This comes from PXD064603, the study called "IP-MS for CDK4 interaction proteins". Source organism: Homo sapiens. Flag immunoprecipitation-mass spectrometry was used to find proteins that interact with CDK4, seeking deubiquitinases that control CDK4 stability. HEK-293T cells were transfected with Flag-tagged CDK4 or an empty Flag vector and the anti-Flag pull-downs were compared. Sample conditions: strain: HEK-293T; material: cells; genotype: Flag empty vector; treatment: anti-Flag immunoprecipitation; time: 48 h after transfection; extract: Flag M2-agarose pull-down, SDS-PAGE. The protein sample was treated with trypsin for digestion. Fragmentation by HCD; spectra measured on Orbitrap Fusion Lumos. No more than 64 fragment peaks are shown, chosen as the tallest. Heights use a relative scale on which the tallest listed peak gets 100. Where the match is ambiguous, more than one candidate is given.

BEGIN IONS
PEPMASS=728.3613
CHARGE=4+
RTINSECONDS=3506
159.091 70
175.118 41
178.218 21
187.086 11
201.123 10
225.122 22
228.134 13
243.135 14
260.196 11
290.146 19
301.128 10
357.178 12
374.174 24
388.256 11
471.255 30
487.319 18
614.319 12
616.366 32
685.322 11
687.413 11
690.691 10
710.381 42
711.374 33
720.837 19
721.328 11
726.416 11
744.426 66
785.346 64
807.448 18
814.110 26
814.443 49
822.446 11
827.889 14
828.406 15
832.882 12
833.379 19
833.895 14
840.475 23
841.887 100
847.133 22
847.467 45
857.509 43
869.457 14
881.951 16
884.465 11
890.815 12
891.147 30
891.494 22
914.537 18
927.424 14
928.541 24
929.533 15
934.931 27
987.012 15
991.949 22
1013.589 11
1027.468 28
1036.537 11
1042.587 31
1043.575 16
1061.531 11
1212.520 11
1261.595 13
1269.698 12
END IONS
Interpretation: KNLDPFNEHTDEELWNALQEVQLK
Certainty: 0.99
PTMs: none
Theoretical neutral mass: 2909.4196 Da
Mass error: -1.2 ppm
Share of listed intensity explained: 50%
Protein match: ATP-binding cassette sub-family C member 4 (ABCC4, O15439)
Protein positions: 1133-1156
Precursor neutral mass: 2909.416 Da
Residues the ladder does not order: K1-D4, P5-E13, L23-K24
Ion assignments: 159.091: W immonium; 225.122: int EL-18; 228.134: int NL; 243.135: int EL; 260.196: y2; 301.128: int WN; 357.178: int QEV; 388.256: y3; 471.255: b4; 487.319: y4; 616.366: y5; 685.322: b17^3+; 726.416: y6-18; 744.426: y6; 785.346: b13^2+; 832.882: b14-18^2+; 833.379: b14-17^2+; 840.475: y7-17; 841.887: b14^2+; 857.509: y7; 928.541: y8; 934.931: b15^2+; 991.949: b16^2+; 1027.468: b17^2+; 1042.587: y9